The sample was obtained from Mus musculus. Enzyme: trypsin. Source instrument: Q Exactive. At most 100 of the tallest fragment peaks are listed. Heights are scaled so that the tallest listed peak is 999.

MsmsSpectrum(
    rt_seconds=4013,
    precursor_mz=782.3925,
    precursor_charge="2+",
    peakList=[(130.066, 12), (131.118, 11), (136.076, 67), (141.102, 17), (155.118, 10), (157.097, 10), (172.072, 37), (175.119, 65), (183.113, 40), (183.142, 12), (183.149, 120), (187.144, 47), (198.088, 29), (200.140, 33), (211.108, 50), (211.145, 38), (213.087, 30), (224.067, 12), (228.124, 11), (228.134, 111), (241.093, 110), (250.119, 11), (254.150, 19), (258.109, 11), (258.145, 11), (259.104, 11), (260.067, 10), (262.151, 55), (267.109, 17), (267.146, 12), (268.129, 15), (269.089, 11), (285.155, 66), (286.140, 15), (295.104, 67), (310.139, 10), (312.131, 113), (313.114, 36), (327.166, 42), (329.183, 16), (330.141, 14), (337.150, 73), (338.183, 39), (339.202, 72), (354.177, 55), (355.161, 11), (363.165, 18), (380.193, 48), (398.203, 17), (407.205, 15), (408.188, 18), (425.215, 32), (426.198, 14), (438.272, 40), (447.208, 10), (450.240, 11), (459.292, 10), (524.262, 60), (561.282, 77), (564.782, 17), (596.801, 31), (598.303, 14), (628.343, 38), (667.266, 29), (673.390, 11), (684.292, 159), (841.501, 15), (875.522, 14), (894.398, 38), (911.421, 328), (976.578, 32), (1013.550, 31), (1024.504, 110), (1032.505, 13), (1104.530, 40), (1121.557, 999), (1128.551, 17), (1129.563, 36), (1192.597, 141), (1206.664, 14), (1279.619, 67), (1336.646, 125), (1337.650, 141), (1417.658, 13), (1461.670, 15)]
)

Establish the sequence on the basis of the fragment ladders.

The 2+ precursor ion, m/z 782.3925, has neutral mass 1562.770 Da.

y series (read from the C-terminus; start 19.018, water plus a proton):
y1 175.119: +156.101 = R
y2 338.183: +163.064 = Y
y3 524.262: +186.079 = W
y4 684.292: +160.030 = C(+57.02)
y6 911.421: +227.129 = a gap, perhaps A + R, or L/I + N, or Q + V
y7 1024.504: +113.083 = L/I
y8 1121.557: +97.053 = P
y9 1192.597: +71.040 = A
y10 1279.619: +87.022 = S
y11 1336.646: +57.027 = G
Between the last y ion and the whole peptide (MH+): 227.13 = a gap, perhaps A + R, or L/I + N, or Q + V

Series: b; read from: N-terminus; start: a proton (1.007):
b2 228.134: +227.127 = a gap, perhaps A + R, or L/I + N, or Q + V
b3 285.155: +57.021 = G

Putting the steps together: {227.127}GSAPL{227.129}C(+57.02)WYR. This is not a full sequence. Each L may be isoleucine.

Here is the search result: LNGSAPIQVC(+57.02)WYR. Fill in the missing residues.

LN weighs 227.127, for the gap of 227.127.
QV weighs 227.127, for the gap of 227.129.
Whole peptide: calculated 1562.766 Da, measured 1562.770.

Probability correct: 0.99
Annotation:
y1+: 175.119
y2+: 338.183
y3+: 524.262
y4+: 684.292
y6+: 911.421
y7+: 1024.504
y8+: 1121.557
y8++: 561.282
y9+: 1192.597
y9++: 596.801
y10+: 1279.619
y11+: 1336.646
b2+: 228.134
b3+: 285.155
y4-NH3+: 667.266
y6-NH3+: 894.398
y8-NH3+: 1104.530
b2-NH3+: 211.108
b3-H2O+: 267.146
b3-NH3+: 268.129
b4-H2O+: 354.177
b4-NH3+: 355.161
b5-H2O+: 425.215
b5-NH3+: 426.198
a2+: 200.140
int. NG: 172.072
int. PI-CO: 183.149
int. PI: 211.145
int. NGS-H2O: 241.093
int. NGS: 259.104
int. NGSA: 330.141
int. PIQ: 339.202
int. PIQV: 438.272
int. PIQVC(+57.02): 598.303
Imm-Y: 136.076
y11+ isotope: 1337.650